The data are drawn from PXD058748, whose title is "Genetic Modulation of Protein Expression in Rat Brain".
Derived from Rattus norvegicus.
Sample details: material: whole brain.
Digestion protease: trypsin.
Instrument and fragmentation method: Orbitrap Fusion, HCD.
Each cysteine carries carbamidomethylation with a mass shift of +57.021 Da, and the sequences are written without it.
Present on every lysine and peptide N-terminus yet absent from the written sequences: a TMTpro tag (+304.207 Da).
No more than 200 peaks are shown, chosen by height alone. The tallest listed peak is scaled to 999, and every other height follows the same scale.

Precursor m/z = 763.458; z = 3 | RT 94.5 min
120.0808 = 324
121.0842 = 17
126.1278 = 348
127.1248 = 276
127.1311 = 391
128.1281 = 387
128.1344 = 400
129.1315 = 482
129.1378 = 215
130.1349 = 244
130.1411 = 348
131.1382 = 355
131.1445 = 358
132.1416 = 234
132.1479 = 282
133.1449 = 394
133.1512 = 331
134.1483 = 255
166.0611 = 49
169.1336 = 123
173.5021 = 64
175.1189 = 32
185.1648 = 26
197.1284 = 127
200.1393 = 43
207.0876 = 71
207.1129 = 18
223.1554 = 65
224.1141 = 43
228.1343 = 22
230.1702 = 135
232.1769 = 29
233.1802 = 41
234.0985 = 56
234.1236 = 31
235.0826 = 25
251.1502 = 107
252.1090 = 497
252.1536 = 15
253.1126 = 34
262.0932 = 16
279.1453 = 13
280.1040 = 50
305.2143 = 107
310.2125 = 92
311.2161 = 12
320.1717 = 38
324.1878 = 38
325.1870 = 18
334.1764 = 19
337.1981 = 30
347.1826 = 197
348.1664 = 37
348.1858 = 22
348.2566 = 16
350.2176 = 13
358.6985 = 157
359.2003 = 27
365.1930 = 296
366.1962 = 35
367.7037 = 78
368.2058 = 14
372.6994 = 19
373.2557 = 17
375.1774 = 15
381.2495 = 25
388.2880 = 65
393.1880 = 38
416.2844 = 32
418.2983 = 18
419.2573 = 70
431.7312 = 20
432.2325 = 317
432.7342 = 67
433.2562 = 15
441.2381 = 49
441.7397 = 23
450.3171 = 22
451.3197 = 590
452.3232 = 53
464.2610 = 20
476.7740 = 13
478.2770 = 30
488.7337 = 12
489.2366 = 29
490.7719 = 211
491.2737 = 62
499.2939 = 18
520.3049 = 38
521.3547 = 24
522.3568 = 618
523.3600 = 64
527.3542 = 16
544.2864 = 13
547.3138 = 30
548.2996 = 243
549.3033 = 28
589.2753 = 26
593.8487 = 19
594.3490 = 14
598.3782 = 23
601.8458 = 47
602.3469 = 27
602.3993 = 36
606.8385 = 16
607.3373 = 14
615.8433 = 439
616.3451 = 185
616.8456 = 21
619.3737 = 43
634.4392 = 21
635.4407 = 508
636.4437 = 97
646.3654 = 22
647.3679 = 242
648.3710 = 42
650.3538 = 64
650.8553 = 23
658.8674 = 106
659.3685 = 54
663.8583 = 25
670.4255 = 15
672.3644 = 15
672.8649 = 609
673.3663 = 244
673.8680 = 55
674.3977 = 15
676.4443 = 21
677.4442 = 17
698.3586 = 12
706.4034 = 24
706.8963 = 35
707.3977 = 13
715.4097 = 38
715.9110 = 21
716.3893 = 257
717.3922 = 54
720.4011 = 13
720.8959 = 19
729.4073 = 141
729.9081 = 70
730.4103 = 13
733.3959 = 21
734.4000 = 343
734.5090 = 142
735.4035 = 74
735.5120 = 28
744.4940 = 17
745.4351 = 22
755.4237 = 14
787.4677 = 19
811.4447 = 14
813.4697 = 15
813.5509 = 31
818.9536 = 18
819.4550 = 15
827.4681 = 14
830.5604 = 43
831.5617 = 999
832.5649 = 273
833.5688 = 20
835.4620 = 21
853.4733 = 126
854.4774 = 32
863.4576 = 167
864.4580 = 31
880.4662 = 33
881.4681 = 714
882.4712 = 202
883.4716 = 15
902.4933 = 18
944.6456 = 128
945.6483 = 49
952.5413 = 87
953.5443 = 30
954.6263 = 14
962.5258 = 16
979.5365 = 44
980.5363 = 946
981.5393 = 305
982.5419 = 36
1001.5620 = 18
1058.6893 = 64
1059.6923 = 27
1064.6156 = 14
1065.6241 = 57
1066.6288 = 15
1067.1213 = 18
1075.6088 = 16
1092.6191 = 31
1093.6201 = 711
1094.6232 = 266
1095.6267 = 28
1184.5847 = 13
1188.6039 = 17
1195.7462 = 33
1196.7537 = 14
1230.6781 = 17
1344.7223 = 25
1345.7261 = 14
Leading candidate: NEVSFVIHNLPVLAK
Confidence in the match: 99%
Other candidates: -
Modified residues: only the fixed ones; Formula: C94[13C]14H176N22[15N]4O27; Calculated mass: 2287.3549 Da; Explained intensity: 84%; Cleavages seen: 14 of 14; Source protein: Selenide, water dikinase 1 (Sephs1, A6JLZ9); Residues: 284-298; Measured neutral mass: 2287.352 Da
Annotation: 831.5617 (y5); 980.5363 (b6); 881.4681 (b5); 1093.6201 (b7); 522.3568 (y2); 672.8649 (b9^2+); 451.3197 (y1); 635.4407 (y3); 252.1090 (int(HN)); 129.1315 (reporter); 615.8433 (b8^2+); 128.1344 (reporter); 133.1449 (reporter); 127.1311 (reporter); 128.1281 (reporter); 131.1445 (reporter); 131.1382 (reporter); 126.1278 (reporter); 130.1411 (reporter); 734.4000 (b4); 133.1512 (reporter); 120.0808 (Imm-F); 981.5393 (b6 isotope); 365.1930 (int(IHN)); 132.1479 (reporter); 127.1248 (reporter); 832.5649 (y5 isotope); 1094.6232 (b7 isotope); 716.3893 (b4-H2O); 134.1483 (reporter); 673.3663 (b9^2+ isotope); 130.1349 (reporter); 548.2996 (b2); 647.3679 (b3); 132.1416 (reporter); 129.1378 (reporter); 882.4712 (b5 isotope); 616.3451 (b8^2+ isotope); 863.4576 (b5-H2O); 734.5090 (y4); 729.4073 (b10^2+); 944.6456 (y6); 197.1284 (int(PV)); 853.4733 (a5); 169.1336 (int(PV-CO)); 251.1502 (int(IH)); 305.2143 (cleaved tag); 636.4437 (y3 isotope); 310.2125 (int(LPV)); 952.5413 (a6); 735.4035 (b4 isotope); 419.2573 (b1); 729.9081 (b10^2+ isotope); 223.1554 (int(IH-CO)); 523.3600 (y2 isotope); 1058.6893 (y7); 1065.6241 (a7); 673.8680 (b9^2+ 2nd isotope); 717.3922 (b4-H2O isotope); 452.3232 (y1 isotope); 945.6483 (y6 isotope); 224.1141 (int(HN-CO)); 619.3737 (a3); 200.1393 (int(NL-CO)); 648.3710 (b3 isotope); 520.3049 (a2); 982.5419 (b6 2nd isotope); 366.1962 (int(IHN) isotope); 253.1126 (int(HN) isotope); 1195.7462 (y8); 416.2844 (y5^2+); 854.4774 (a5 isotope); 864.4580 (b5-H2O isotope); 953.5443 (a6 isotope); 478.2770 (int(IHNL)); 1095.6267 (b7 2nd isotope); 735.5120 (y4 isotope); 549.3033 (b2 isotope); 1059.6923 (y7 isotope); 381.2495 (int(PVLA)); 663.8583 (b9-H2O^2+); 1344.7223 (b9); 706.4034 (a4); 598.3782 (y8^2+); 228.1343 (int(NL)); 616.8456 (b8^2+ 2nd isotope); 464.2610 (int(VIHN)); 833.5688 (y5 2nd isotope); 720.8959 (b10-NH3^2+); 334.1764 (int(VSF)); 818.9536 (b12-NH3^2+); 325.1870 (int(NLP)); 1230.6781 (b8); 121.0842 (Imm-F isotope); 1075.6088 (b7-H2O); 962.5258 (b6-H2O); 606.8385 (b8-H2O^2+); 819.4550 (b12-NH3^2+ isotope); 1066.6288 (a7 isotope); 252.1536 (int(IH) isotope); 883.4716 (b5 2nd isotope); 1345.7261 (b9 isotope); 1196.7537 (y8 isotope); 827.4681 (b12^2+); 607.3373 (b8-H2O^2+ isotope); 720.4011 (b10-H2O^2+); 350.2176 (int(VIH)); 730.4103 (b10^2+ 2nd isotope); 311.2161 (int(LPV) isotope)